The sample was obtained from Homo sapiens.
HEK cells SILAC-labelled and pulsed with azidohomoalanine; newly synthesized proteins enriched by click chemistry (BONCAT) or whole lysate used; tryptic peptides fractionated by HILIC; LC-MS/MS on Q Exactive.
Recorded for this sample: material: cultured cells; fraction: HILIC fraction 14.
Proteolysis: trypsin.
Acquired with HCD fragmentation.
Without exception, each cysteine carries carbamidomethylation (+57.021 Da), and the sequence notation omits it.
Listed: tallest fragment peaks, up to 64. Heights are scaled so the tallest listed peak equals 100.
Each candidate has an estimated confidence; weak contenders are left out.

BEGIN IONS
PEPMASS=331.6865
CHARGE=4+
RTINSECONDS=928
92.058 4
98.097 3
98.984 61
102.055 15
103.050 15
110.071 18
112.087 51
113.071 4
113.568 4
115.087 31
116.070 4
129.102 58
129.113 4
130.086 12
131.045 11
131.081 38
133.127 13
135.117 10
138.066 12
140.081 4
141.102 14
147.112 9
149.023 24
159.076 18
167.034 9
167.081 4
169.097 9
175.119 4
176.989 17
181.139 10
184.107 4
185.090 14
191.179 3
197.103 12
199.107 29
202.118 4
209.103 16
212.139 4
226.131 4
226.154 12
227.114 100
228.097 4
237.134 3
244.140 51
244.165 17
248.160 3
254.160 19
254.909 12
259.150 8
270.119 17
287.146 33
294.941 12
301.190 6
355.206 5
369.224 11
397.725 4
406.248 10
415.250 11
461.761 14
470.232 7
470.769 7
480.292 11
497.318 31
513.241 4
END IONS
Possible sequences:
1. (carb)-SRPETGRPRPK, confident
PTMs: carbamylation on the N-terminus
Formula: C54H94N22O17
Calculated monoisotopic mass: 1322.7167 Da
Precursor neutral mass: 1322.717 Da
Explained peaks:
129.102: y1-H2O
112.087: imm. R-NH3
287.146: b2
497.318: y4
244.165: y2
270.119: b2-NH3
103.050: a1
102.055: imm. E
461.761: y8-H2O²⁺
226.154: y2-H2O
130.086: y1-NH3
131.045: b1
480.292: y4-NH3
406.248: y7²⁺
147.112: y1
259.150: a2
470.769: y8²⁺
513.241: b4
129.113: imm. R